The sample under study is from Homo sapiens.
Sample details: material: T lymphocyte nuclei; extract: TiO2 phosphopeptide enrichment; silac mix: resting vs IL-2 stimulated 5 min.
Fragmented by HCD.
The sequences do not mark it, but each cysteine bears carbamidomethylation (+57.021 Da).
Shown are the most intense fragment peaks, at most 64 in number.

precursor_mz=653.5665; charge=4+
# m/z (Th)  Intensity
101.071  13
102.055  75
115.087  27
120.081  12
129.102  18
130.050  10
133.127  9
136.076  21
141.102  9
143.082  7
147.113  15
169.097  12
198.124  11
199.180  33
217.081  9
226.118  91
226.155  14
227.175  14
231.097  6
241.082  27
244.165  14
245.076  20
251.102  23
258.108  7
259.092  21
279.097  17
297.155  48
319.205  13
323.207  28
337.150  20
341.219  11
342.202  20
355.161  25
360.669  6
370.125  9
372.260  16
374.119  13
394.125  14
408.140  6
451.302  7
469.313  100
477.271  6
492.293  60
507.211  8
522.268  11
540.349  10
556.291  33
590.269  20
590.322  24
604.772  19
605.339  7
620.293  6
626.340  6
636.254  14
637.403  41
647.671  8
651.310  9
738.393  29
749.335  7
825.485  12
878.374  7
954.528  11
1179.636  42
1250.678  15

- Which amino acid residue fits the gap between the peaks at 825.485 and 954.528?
  The gap amounts to 129.043; the matching residue is glutamate (E) at residue mass 129.043.

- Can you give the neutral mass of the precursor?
  2610.237 Da; that is (m/z − 1.00728) times 4.

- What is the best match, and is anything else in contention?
  LLDYDEEEEPQAPQESTPAPPKK
P(correct): 98%
Close rivals: -

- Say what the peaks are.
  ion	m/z
Q immonium	101.071
E immonium	102.055
y1-H2O	129.102
Y immonium	136.076
y1	147.113
a2	199.180
b2	227.175
internal PQA	297.155
y6++	319.205
internal PPK	323.207
internal EPQ-H2O	337.150
b3	342.202
internal EPQ	355.161
y3	372.260
internal DEE	374.119
internal DYD	394.125
internal YDE	408.140
y4-H2O	451.302
y4	469.313
internal LDYD	507.211
internal PQAPQ	522.268
y5	540.349
y11++	590.322
b5	620.293
y6	637.403
internal PQAPQE	651.310
y14++	738.393
b6	749.335
y8	825.485
b7	878.374
y9	954.528
y11	1179.636
y12	1250.678

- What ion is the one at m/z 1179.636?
  m/z 1179.636 is labelled y11, which refers to the last 11 residues (PQESTPAPPKK), charge 1+.

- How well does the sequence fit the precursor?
  Compared with the calculated m/z (653.5657), the error amounts to +1.2 ppm.

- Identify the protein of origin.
  ATP-dependent RNA helicase DDX39A (DDX39A, O00148), residues 10 to 32.